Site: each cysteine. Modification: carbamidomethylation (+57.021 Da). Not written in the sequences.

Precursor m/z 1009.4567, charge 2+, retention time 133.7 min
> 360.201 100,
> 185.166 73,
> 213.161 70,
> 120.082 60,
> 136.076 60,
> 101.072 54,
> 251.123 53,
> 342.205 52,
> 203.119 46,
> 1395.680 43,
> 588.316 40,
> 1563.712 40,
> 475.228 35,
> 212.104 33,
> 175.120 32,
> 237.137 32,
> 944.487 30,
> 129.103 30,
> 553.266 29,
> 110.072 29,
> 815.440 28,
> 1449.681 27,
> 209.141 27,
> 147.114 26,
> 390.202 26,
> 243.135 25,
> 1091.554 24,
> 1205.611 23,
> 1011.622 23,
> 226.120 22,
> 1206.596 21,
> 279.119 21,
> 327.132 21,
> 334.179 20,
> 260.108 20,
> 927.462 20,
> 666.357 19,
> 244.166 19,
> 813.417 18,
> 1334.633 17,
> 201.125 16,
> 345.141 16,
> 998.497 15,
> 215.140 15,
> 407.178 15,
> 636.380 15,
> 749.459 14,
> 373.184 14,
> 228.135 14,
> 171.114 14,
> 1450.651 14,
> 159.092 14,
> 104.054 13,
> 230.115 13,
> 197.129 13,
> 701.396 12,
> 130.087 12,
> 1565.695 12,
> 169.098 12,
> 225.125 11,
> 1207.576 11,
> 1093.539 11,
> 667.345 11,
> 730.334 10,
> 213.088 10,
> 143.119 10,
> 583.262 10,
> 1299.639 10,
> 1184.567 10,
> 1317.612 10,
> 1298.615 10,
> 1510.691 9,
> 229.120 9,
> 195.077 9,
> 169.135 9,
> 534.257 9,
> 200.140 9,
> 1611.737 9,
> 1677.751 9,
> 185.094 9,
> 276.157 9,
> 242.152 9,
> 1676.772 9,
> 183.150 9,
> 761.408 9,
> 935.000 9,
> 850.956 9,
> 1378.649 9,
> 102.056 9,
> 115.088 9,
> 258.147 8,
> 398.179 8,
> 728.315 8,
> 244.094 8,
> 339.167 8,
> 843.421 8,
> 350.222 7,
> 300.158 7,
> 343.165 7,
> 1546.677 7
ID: FMQTDPNWANFLYNEK
Probability: 90%
PTMs: none | Calculated mass: 2016.9040 Da | Precursor error: -2.6 ppm | Bond coverage: 14 of 15 | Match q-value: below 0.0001 | Protein match: Protein kinase (ABC1, A0A1D8PCI9) | Residues: 405-420 | Species: Candida albicans | Observed mass: 2016.899 Da
Fragment ions:
* 147.11 = y1
* 276.16 = y2
* 390.20 = y3
* 553.27 = y4
* 666.36 = y5
* 813.42 = y6
* 927.46 = y7
* 998.50 = y8
* 1184.57 = y9
* 1298.62 = y10
* 1395.68 = y11
* 1510.69 = y12
* 1611.74 = y13
* 279.12 = b2
* 407.18 = b3
* 129.10 = y1-H2O
* 130.09 = y1-NH3
* 258.15 = y2-H2O
* 1378.65 = y11-NH3
* 251.12 = a2
* 327.13 = int. DPN
* 345.14 = int. QTD
* 583.26 = int. PNWAN
* 730.33 = int. PNWANF
* 101.07 = immonium Q
* 102.06 = immonium E
* 104.05 = immonium M
* 120.08 = immonium F
* 136.08 = immonium Y
* 159.09 = immonium W

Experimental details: The sample originates from Candida albicans. Experimental condition: material: isolated mitochondria; extract: FASP trypsin digest. Digestion of the proteins employed trypsin. The instrument was LTQ Orbitrap Elite, and the fragmentation method was HCD.